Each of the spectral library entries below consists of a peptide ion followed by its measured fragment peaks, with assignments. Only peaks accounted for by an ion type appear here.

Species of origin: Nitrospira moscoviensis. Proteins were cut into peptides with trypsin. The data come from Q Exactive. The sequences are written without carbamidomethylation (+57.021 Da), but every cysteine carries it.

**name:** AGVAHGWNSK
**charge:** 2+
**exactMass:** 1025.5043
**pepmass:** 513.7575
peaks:
* 72.081 -> 660 immonium V
* 84.081 -> 476 immonium K-NH3
* 110.071 -> 514 immonium H
* 129.102 -> 999 y1-H2O
* 130.086 -> 199 y1-NH3
* 147.112 -> 301 y1
* 200.138 -> 107 a3
* 228.133 -> 218 b3
* 234.143 -> 111 y2
* 364.675 -> 192 y6++
* 591.283 -> 326 y5
Estimated confidence: firm

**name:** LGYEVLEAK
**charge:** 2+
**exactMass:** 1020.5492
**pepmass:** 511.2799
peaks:
* 72.081 -> 132 immonium V
* 84.045 -> 61 immonium E-H2O
* 84.081 -> 114 immonium K-NH3
* 86.097 -> 999 immonium L/I
* 102.055 -> 58 immonium E
* 129.102 -> 132 y1-H2O
* 130.086 -> 77 y1-NH3
* 136.075 -> 639 immonium Y
* 143.117 -> 87 a2
* 147.112 -> 78 y1
* 171.113 -> 63 b2
* 218.149 -> 70 y2
* 221.092 -> 48 int GY
* 293.112 -> 47 int YE
* 329.179 -> 45 y3-H2O
* 347.190 -> 47 y3
* 350.133 -> 45 int GYE
* 460.274 -> 70 y4
* 559.344 -> 50 y5
* 688.381 -> 60 y6
* 908.462 -> 54 y8
Estimated confidence: firm

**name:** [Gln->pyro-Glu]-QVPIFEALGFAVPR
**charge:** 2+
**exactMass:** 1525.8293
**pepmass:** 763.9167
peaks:
* 120.080 -> 350 immonium F
* 175.118 -> 238 y1
* 183.148 -> 999 int PI-CO
* 211.143 -> 396 int PI
* 255.143 -> 194 y2-NH3
* 272.171 -> 774 y2
* 277.117 -> 264 int FE
* 308.159 -> 391 b3
* 348.153 -> 153 int FEA
* 358.211 -> 105 int PIF
* 371.238 -> 217 y3
* 393.248 -> 298 a4
* 421.242 -> 425 b4
* 442.275 -> 234 y4
* 487.254 -> 317 int PIFE
* 558.291 -> 152 int PIFEA
* 568.310 -> 204 b5
* 589.340 -> 127 y5
* 646.364 -> 700 y6
* 697.349 -> 119 b6
* 759.444 -> 294 y7
* 768.384 -> 99 b7
* 830.484 -> 539 y8
* 959.528 -> 409 y9
* 1106.590 -> 448 y10
Estimated confidence: firm